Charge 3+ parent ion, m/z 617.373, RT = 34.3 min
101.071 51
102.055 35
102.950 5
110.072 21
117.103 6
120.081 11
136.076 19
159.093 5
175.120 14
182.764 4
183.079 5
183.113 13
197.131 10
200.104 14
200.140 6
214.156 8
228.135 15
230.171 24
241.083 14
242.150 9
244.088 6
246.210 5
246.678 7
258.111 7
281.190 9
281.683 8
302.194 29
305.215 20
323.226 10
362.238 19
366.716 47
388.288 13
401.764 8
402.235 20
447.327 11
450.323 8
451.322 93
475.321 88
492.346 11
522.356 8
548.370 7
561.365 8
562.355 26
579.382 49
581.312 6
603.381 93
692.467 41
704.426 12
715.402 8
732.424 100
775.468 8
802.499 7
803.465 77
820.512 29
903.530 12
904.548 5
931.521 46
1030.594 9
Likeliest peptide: (+304.21)-GIQEAQVQLQK(+304.21)
Estimated confidence: confident
Modifications: a TMTpro tag on the N-terminus and a TMTpro tag on K11
Monoisotopic mass: 1849.0918 Da
Bond coverage: 10 of 10
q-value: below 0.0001
Source protein: Pyridoxal-dependent decarboxylase domain-containing protein 1 (Pdxdc1, Q99K01)
Position in protein: 616-626
Protein's organism: Mus musculus
Neutral mass: 1849.097 Da
Fragment matches: y1 = 451.322 | y2 = 579.382 | y3 = 692.467 | b1 = 362.238 | b2 = 475.321 | b3 = 603.381 | b4 = 732.424 | b5 = 803.465 | b6 = 931.521 | b7 = 1030.594 | y2-NH3 = 562.355 | y2-NH3²⁺ = 281.683 | b4-NH3 = 715.402 | a2 = 447.327 | a4 = 704.426 | a5 = 775.468 | a6 = 903.530 | AQ internal = 200.104 | QV-CO internal = 200.140 | IQ-CO internal = 214.156 | QV internal = 228.135 | IQ internal = 242.150 | QE internal = 258.111 | imm(Q) = 101.071 | imm(E) = 102.055 | tag ion = 305.215

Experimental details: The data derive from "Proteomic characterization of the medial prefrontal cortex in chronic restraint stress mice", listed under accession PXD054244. The sample is from Mus musculus. Experimental condition: material: medial prefrontal cortex. Proteins were proteolysed with trypsin. Source instrument: Orbitrap Fusion Lumos.